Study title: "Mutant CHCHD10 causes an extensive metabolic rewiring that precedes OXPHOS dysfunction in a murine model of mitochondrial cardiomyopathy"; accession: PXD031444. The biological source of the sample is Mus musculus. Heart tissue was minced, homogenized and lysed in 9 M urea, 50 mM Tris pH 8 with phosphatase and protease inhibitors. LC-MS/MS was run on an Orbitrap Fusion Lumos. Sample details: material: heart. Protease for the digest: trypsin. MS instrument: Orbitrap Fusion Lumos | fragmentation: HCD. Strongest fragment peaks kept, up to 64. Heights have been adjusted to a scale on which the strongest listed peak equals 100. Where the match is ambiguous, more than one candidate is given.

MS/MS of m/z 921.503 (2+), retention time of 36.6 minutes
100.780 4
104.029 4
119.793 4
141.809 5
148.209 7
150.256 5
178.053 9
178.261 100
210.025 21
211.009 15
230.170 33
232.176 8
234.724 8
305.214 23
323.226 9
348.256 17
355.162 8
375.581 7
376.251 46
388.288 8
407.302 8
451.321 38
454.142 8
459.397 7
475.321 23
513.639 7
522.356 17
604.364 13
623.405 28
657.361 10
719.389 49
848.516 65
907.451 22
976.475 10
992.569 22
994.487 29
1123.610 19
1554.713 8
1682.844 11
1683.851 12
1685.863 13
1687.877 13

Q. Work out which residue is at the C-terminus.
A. It is lysine (K).

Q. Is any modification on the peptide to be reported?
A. Yes, the peptide has a TMTpro tag on the N-terminus and a TMTpro tag on K12.

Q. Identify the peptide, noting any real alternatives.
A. (+304.21)-AVEDMGSPQTAK(+304.21) (prob. 99%)

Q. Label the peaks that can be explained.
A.
305.214 → whole tag
348.256 → a1
376.251 → b1
451.321 → y1
475.321 → b2
522.356 → y2
604.364 → b3
623.405 → y3
719.389 → b4
848.516 → y5
907.451 → b6
976.475 → b7-H2O
992.569 → y7
994.487 → b7
1123.610 → y8